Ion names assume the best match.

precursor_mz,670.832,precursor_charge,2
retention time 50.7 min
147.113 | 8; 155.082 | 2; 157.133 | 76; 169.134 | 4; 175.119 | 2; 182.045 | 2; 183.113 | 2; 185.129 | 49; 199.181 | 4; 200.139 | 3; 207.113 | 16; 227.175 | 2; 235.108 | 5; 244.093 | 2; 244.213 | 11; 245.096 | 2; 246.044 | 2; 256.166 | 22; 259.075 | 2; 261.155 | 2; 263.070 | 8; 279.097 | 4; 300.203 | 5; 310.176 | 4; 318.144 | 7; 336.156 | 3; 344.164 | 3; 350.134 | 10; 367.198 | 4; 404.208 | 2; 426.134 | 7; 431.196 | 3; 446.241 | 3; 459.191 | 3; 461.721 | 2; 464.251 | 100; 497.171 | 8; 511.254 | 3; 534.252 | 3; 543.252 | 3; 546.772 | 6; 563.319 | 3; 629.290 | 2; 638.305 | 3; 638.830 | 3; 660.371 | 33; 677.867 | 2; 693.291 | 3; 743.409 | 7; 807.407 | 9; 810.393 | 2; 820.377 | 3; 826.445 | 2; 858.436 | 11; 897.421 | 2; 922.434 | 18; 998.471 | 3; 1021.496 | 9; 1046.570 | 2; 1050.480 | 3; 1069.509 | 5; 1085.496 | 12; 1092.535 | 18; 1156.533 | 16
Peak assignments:
147.113 y1
310.176 y2
367.198 y3
464.251 y4
563.319 y5
660.371 y6
807.407 y7
404.208 y7++
922.434 y8
461.721 y8++
1085.496 y9
543.252 y9++
1156.533 y10
185.129 b2
256.166 b3
534.252 b5
446.241 y4-H2O
743.409 y7-CH4SO
858.436 y8-CH4SO
1021.496 y9-CH4SO
511.254 y9-CH4SO++
1092.535 y10-CH4SO
157.133 a2
638.830 parent-CH4SO++
155.082 internal-PG
207.113 internal-AY-CO
235.108 internal-AY
245.096 internal-M[Oxidation]P
263.070 internal-DM[Oxidation]
279.097 internal-YD
318.144 internal-PGY
344.164 internal-M[Oxidation]PV
350.134 internal-AYD
426.134 internal-YDM[Oxidation]
459.191 internal-DM[Oxidation]PV
497.171 internal-AYDM[Oxidation]
Putative IDs:
1. AIAYDM[Oxidation]PVPGYK (almost certain)
Modified residues: oxidation on M6 | Elemental formula: C62H93N13O18S | Bond coverage: 10 of 11 | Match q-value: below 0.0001 | Protein match: Alpha-1,4 glucan phosphorylase (EHI_096830, C4LWJ2) | Protein positions: 260-271 | Observed mass: 1339.649 Da | Stretches of unproven order: A1-I2

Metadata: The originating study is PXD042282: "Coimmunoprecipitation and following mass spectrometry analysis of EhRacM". The origin of the sample is Entamoeba histolytica HM-1:IMSS. Proteins were digested with trypsin. Tandem mass spectra were obtained on Orbitrap Fusion Lumos.